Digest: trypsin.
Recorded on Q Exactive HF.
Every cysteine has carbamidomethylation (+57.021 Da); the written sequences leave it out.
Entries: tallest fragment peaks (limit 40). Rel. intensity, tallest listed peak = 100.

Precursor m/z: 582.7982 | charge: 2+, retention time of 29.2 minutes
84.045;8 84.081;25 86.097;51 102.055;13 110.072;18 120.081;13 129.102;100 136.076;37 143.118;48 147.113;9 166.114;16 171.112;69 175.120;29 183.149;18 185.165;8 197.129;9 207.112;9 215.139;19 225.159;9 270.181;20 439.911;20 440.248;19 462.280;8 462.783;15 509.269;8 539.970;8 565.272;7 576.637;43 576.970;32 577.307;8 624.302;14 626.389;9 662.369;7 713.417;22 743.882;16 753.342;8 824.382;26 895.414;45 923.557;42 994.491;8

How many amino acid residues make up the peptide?
Residue count: 12.

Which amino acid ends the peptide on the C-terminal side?
K, that is, lysine.

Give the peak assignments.
147.11 (y1) | 509.27 (y5) | 624.30 (y6) | 753.34 (y7) | 824.38 (y8) | 895.41 (y9) | 994.49 (y10) | 171.11 (b2) | 270.18 (b3) | 129.10 (y1-H2O) | 143.12 (a2) | 84.05 (imm(E-H2O)) | 84.08 (imm(K-NH3)) | 102.06 (imm(E)) | 120.08 (imm(F))

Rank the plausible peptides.
VAVAAEDAGFSK
P(correct): 0.99

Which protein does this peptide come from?
Monooxygenase (FRAAL3435, Q0RK79), residues 26 to 37.